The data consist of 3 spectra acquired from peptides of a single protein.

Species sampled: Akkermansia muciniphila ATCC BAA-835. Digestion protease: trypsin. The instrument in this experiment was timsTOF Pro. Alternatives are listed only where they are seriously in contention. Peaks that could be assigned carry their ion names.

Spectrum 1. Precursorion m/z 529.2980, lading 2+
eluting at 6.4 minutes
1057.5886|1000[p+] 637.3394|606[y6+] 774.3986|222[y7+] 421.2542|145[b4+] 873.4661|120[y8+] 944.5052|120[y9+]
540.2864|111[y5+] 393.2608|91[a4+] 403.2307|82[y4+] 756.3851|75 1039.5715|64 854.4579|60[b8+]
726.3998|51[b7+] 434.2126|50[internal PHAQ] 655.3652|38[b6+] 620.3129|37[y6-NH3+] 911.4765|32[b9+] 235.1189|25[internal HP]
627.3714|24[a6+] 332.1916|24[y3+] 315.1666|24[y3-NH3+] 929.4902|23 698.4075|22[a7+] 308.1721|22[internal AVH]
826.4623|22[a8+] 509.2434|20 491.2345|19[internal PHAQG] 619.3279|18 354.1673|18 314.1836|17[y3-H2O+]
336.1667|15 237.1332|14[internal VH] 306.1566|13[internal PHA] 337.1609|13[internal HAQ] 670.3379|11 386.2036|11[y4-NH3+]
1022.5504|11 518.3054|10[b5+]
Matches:
#1 LAVHPHAQGK - 99%

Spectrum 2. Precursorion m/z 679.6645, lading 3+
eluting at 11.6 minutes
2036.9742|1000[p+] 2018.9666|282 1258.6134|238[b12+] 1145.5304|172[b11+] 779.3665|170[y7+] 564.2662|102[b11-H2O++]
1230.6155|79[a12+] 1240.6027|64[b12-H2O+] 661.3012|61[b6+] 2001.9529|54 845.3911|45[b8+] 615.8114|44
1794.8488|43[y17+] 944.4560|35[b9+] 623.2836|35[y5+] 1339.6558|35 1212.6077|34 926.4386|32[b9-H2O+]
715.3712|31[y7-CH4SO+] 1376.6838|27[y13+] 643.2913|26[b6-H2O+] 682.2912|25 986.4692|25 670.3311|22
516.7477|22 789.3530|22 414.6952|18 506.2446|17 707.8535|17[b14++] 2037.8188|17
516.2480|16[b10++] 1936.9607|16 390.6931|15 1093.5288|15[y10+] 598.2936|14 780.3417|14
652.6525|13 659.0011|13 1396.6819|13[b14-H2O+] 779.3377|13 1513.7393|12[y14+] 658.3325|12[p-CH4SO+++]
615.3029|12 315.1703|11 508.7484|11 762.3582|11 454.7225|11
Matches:
#1 EIGHSHPSVSNIVGEM(+15.99)TAR - 99%

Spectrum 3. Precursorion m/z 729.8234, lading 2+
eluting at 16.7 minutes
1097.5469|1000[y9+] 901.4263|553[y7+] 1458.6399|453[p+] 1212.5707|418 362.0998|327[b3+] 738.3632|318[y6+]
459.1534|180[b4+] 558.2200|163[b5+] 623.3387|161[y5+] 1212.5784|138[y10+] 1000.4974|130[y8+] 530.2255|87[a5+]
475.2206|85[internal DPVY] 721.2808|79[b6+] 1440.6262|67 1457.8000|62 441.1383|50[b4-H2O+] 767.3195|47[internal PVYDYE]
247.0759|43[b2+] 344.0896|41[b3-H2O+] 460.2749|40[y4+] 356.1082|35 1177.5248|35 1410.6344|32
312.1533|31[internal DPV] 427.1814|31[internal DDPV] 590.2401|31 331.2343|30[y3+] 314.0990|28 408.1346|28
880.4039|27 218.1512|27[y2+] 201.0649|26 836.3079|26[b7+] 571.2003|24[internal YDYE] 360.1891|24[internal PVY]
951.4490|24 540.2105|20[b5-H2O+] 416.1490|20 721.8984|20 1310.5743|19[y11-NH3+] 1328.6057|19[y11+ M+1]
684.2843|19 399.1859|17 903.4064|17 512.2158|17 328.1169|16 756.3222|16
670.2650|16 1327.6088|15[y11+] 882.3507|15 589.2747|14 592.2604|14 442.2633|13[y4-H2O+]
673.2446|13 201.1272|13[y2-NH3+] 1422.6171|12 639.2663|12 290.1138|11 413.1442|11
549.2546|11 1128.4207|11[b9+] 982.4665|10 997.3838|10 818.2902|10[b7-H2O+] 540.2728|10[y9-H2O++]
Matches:
#1 MDDPVYDYELAK - 99%

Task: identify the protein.
Transcriptional regulator, MarR family with acetyltransferase activity (Amuc_0834, B2UQD2).

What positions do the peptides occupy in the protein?
EIGHSHPSVSNIVGEMTAR (63-81), MDDPVYDYELAK (232-243), LAVHPHAQGK (244-253).

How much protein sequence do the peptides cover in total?
41 out of 318 residues (13%).